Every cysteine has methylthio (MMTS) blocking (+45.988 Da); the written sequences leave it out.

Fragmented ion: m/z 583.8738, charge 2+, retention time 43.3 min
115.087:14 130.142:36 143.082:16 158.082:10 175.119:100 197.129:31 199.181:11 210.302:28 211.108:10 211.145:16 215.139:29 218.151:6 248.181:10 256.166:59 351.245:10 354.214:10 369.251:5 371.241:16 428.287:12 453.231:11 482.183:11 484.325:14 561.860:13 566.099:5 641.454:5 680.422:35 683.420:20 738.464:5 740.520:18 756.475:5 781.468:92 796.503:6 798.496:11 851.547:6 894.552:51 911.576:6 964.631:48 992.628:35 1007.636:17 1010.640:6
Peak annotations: 115.09 a2, 143.08 b2, 175.12 y1, 197.13 internal PV, 211.15 internal LP, 215.14 internal LT, 256.17 b3, 354.21 y3-NH3, 369.25 b4, 371.24 y3, 484.33 y4, 680.42 y6-NH3, 683.42 b7, 781.47 y7-NH3, 796.50 b8, 798.50 y7, 894.55 y8-NH3, 911.58 y8, 964.63 a10, 992.63 b10, 1007.64 y9-NH3
Candidate: AALLTGRLPVR (prob. 0.99)
Mods: none
Formula: C52H95N17O13
Monoisotopic mass: 1165.7295 Da
Error: +3.0 ppm
Explained intensity: 75%
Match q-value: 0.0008
Protein: Arylsulfatase A (ARSA, P15289)
Position in protein: 74-84
Species: Homo sapiens
Order taken from the database: T5-R7, P9-V10

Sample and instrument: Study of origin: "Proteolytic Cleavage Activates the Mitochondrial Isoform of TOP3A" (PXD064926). Sample origin: Homo sapiens. The study asks how the mitochondrial isoform of human TOP3A is processed. C-terminally tagged TOP3A was induced in Flp-In T-REx 293 cells, and the C-terminal cleavage fragment was pulled down from mitochondria. Its N-termini were labelled with TMT and identified by LC-MS/MS to map the cleavage site. Conditions of this sample: strain: Flp-In T-REx 293; material: mitochondria; genotype: inducible expression of C-terminally tagged wild type TOP3A; time: 2 days induction; extract: affinity pulldown of TOP3A C-terminal cleavage fragment; method: N-terminal TMT labelling, semi-tryptic, Q Exactive HF. Proteolytic enzyme: trypsin. The spectra were recorded with HCD fragmentation.